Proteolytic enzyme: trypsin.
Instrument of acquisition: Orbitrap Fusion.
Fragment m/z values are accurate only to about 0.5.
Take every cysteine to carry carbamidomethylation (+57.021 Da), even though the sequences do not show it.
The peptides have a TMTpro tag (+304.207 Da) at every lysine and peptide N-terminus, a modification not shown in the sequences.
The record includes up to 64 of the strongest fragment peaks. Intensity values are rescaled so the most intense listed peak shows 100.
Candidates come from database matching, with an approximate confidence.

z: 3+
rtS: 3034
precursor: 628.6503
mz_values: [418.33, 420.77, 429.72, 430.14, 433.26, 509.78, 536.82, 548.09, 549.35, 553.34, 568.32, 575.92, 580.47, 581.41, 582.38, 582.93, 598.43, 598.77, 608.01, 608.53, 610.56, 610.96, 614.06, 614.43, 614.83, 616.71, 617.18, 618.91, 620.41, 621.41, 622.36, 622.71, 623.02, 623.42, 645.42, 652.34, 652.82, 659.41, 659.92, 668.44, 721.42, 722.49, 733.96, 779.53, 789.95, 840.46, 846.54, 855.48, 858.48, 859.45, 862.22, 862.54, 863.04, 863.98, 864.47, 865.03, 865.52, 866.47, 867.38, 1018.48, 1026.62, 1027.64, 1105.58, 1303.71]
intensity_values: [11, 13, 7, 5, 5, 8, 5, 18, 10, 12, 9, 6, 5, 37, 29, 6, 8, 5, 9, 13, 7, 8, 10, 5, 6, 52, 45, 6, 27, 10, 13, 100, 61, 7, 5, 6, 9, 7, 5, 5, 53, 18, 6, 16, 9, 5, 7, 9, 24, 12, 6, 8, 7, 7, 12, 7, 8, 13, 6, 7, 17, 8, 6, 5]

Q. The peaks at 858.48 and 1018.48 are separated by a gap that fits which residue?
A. Gap 160.00: cysteine (C) with carbamidomethylation, residue mass 160.03.

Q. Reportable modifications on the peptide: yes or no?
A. None to report.

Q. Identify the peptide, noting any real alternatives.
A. LYPTSCHTACTLR (prob. 99%)

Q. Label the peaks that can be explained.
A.
  418.33 b1
  420.77 y7-H2O++
  509.78 y8++
  549.35 y4
  553.34 y9++ or a2
  581.41 b2
  620.41 y5
  621.41 y5 isotope
  622.71 precursor-H2O+++
  652.34 y11++
  659.41 b9-H2O++
  668.44 b9++
  721.42 y6
  722.49 y6 isotope
  733.96 y12++
  779.53 b4
  789.95 b11-H2O++
  840.46 y7-H2O
  846.54 b12-H2O++
  855.48 b12++
  858.48 y7
  859.45 y7 isotope
  866.47 b5
  867.38 b5 isotope
  1018.48 y8
  1026.62 b6
  1027.64 b6 isotope
  1105.58 y9
  1303.71 y11

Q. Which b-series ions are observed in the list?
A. b1, b2, b4, b5, b6, b9 and b12.

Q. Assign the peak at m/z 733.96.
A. It is y12++ at m/z 733.96: the last 12 residues (YPTSCHTACTLR), charge 2+.

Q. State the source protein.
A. Lactadherin isoform a (MFGE8, G7MYS0), residues 207 to 219.

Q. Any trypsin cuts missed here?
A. Count: 0.